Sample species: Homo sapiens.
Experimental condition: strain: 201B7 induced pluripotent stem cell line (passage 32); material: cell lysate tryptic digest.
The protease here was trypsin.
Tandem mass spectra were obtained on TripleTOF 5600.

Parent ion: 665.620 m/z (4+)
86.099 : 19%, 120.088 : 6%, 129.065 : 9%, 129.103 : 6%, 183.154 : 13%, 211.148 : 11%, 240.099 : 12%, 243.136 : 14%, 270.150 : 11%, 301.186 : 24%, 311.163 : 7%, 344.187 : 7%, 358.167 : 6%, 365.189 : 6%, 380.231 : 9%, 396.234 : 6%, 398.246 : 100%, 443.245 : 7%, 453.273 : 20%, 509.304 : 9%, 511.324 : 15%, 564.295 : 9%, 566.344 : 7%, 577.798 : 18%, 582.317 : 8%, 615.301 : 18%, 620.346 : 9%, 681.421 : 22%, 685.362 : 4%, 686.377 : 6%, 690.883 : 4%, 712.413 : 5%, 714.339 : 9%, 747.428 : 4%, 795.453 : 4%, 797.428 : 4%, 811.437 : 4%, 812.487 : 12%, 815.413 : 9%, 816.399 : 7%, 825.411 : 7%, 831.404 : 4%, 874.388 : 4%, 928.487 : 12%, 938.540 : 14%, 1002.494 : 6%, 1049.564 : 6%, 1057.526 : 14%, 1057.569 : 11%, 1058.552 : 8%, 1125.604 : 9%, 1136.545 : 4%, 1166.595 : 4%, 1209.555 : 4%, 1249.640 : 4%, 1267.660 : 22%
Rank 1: LTEVKDELEPLLELVEQGIIPPGK
Assignment confidence: 99%
Modified residues: none
Theoretical neutral mass: 2658.4731 Da
Cleavages seen: 14 of 23
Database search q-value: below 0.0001
Source protein: Something about silencing protein 10 (UTP3, Q9NQZ2)
Protein positions: 237-260
Observed mass: 2658.451 Da
Order not shown by the fragments: L1-E3, K5-D6, E13-V15, E16-Q17, G18-I19, P22-K24
Ions assigned: 86.099 is immonium L/I, 129.103 is y1-H2O, 301.186 is y3, 344.187 is b3, 380.231 is y4-H2O, 398.246 is y4, 443.245 is b4, 511.324 is y5, 577.798 is b10²⁺, 681.421 is y7, 686.377 is b6, 690.883 is b12²⁺, 815.413 is b7, 928.487 is b8, 938.540 is y9, 1057.526 is b9, 1267.660 is b11